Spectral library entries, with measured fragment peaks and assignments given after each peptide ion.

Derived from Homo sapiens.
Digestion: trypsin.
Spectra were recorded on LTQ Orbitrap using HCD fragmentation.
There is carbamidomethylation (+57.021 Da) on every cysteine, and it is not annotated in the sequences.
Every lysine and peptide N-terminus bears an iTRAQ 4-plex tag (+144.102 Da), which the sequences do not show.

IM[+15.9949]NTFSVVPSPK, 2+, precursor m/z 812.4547
100.084	36	?
101.088	79	?
103.054	37	?
110.071	58	?
120.081	107	F immonium
125.071	26	?
126.055	29	?
127.086	33	?
129.065	47	?
129.102	28	?
130.049	43	?
130.065	55	?
132.081	32	?
136.076	87	?
138.055	35	?
139.050	29	?
141.066	31	?
141.102	56	?
142.086	25	?
143.082	86	?
145.108	199	tag ion
145.113	59	?
148.891	27	?
153.065	38	?
155.082	65	?
158.092	30	?
167.081	51	?
167.092	34	?
169.097	34	?
171.077	116	?
173.520	28	?
175.119	80	?
181.060	55	?
183.076	28	?
183.112	27	?
183.149	27	?
195.076	44	?
197.128	31	?
198.087	42	?
202.130	41	?
211.107	39	?
211.144	27	?
213.086	37	?
226.118	67	?
246.193	35	?
252.097	28	?
258.193	59	b1
285.155	30	?
291.216	471	y1
301.201	33	?
348.237	42	?
362.253	51	?
370.260	92	y2-H2O
372.238	26	?
374.252	36	?
384.239	29	?
387.268	29	?
388.197	27	?
388.269	999	y2
392.263	86	?
402.248	55	?
405.229	25	b2
405.260	61	?
426.851	26	?
443.273	35	?
449.284	31	?
455.276	59	b3-CH4SO
457.291	31	y3-H2O
458.272	28	y3-NH3
474.269	26	?
475.301	73	y3
485.245	26	?
485.285	168	?
506.305	50	?
509.235	27	?
517.311	34	?
519.269	26	b3
531.293	116	?
536.301	32	?
538.310	36	?
548.318	29	?
552.307	36	?
554.344	82	y4-H2O
557.340	33	?
558.343	42	?
563.330	64	?
572.354	353	y4
582.339	31	?
602.313	47	b4-H2O
646.367	47	?
659.351	201	?
671.422	109	y5
676.373	52	?
677.386	47	?
710.368	37	?
752.401	31	?
757.399	32	?
780.455	50	precursor-CH4SO^2
836.410	30	b6-H2O
869.487	28	?
Est. probability: 0.99

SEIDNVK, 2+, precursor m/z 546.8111
100.084	17	?
101.088	69	?
126.055	14	?
129.102	12	?
145.108	94	tag ion
145.113	98	?
171.076	11	?
204.148	36	a1
214.131	16	?
217.082	12	?
228.184	26	?
230.077	15	int(DN)
230.198	20	?
232.141	100	b1
246.194	66	?
274.190	33	y1-NH3
290.213	13	?
291.216	901	y1
301.201	25	?
333.190	104	a2
343.175	30	b2-H2O
348.236	14	?
361.185	285	b2
362.252	16	?
372.274	20	y2-H2O
388.270	21	?
390.284	378	y2
400.267	32	?
427.242	13	?
446.274	110	a3
456.258	11	b3-H2O
469.288	26	?
470.276	24	?
474.269	248	b3
486.317	25	y3-H2O
487.300	187	y3-NH3
491.293	19	?
498.279	29	?
503.326	15	?
504.327	999	y3
523.810	14	?
524.301	22	?
529.295	14	?
536.805	35	?
537.805	123	precursor-H2O^2
538.302	145	precursor-NH3^2
571.285	27	b4-H2O
576.273	12	?
588.381	17	?
589.296	629	b4
601.344	26	y4-H2O
602.326	40	y4-NH3
619.354	434	y4
630.322	15	?
647.312	13	?
658.311	16	?
675.343	15	a5
686.312	24	b5-NH3
703.339	201	b5
715.415	13	y5-NH3
732.438	238	y5
774.413	17	a6
802.407	97	b6
820.415	27	?
843.467	20	y6-H2O
861.480	101	y6
930.505	31	?
931.495	32	?
948.512	320	?
Est. probability: 0.99

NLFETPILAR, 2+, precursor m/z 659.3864
101.087	142	?
103.054	235	?
107.049	43	?
110.071	200	?
113.070	45	?
119.049	60	?
120.081	407	F immonium
125.070	53	?
129.065	57	?
129.102	122	?
130.065	464	?
132.081	241	?
136.076	149	?
141.102	59	?
142.064	82	?
145.108	404	tag ion
155.081	52	?
157.075	65	?
157.133	38	?
158.059	53	?
158.092	67	y1-NH3
159.091	104	?
163.119	61	?
166.060	36	?
167.081	63	?
167.092	113	?
170.060	59	?
173.519	55	?
175.119	188	y1
181.060	46	?
183.112	58	?
183.149	49	?
185.091	36	?
185.128	45	?
193.060	39	?
195.076	38	?
212.103	91	?
213.087	40	?
228.182	62	?
230.197	45	?
238.118	51	?
246.193	80	?
259.153	145	b1
272.171	68	?
274.188	49	?
291.215	999	?
301.199	83	?
343.160	58	?
348.237	72	?
359.244	56	y3
362.252	327	?
372.237	96	b2
384.236	39	?
388.267	136	?
390.283	37	?
402.247	172	?
404.300	169	?
410.265	36	?
414.282	43	?
420.260	41	?
428.274	125	?
428.558	45	?
428.592	48	?
428.623	39	?
428.678	38	?
430.241	147	?
433.213	36	?
433.288	40	?
438.285	82	?
452.279	39	?
461.777	40	?
466.276	63	?
471.290	40	?
473.286	119	?
478.278	45	?
485.293	44	?
487.303	40	?
491.309	41	a3
493.291	158	?
499.310	60	?
501.277	58	?
519.306	45	b3
535.232	53	?
551.372	49	?
560.311	45	?
569.375	139	y5
577.306	69	?
601.346	63	?
608.320	43	?
610.319	83	?
615.350	36	?
616.341	38	?
626.399	52	?
638.308	50	?
648.346	85	b4
670.422	180	y6
731.383	46	b5-H2O
786.426	58	?
798.410	38	?
799.467	104	y7
Est. probability: 0.99